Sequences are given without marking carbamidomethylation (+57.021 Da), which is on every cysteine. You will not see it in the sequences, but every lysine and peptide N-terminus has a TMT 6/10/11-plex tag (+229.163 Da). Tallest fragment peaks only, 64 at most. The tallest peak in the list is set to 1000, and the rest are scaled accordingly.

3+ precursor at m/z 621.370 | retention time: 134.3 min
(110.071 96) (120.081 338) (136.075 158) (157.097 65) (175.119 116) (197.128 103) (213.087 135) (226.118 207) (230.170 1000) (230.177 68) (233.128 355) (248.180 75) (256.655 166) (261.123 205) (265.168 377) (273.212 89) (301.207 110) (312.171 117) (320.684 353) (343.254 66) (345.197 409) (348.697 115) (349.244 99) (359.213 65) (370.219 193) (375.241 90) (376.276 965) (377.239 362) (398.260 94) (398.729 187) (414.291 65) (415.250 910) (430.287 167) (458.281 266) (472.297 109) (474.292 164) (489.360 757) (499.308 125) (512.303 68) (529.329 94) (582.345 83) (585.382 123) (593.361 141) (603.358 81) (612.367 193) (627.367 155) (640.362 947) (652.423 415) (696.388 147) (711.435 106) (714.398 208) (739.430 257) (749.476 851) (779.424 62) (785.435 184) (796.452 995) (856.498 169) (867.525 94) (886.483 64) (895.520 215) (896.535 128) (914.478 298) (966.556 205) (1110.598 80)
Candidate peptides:
  ANPQVGVAFPYIK | confident
Modified residues: only the fixed ones
Molecular formula: C83[13C]8H142N18[15N]2O21
Explained intensity: 62%
Cleavages seen: 12 of 12
Precursor neutral mass: 1861.088 Da
Residues the ladder does not order: none
Ions assigned:
* 230.170 = cleaved tag
* 796.452 = b6
* 376.276 = y1
* 640.362 = b4
* 415.250 = b2
* 749.476 = y4
* 489.360 = y2
* 652.423 = y3
* 233.128 = int. PY-CO
* 120.081 = imm(F)
* 739.430 = b5
* 895.520 = b7
* 226.118 = int. PQ
* 261.123 = int. PY
* 966.556 = b8
* 612.367 = a4
* 136.075 = imm(Y)
* 301.207 = b1
* 711.435 = a5
* 867.525 = a7
* 375.241 = y4++
* 273.212 = a1
* 603.358 = y9-NH3++
* 512.303 = b3
* 157.097 = int. VG
* 779.424 = b6-NH3

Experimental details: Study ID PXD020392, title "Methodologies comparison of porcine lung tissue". Organism of origin: Sus scrofa domesticus. Sample conditions: material: lung tissue; tmt mix: control and hydrogen sulfide inhalation lung samples; fraction: fraction 4. The peptides come from proteins digested with trypsin. MS2 spectra: HCD, acquired on Orbitrap Fusion Lumos.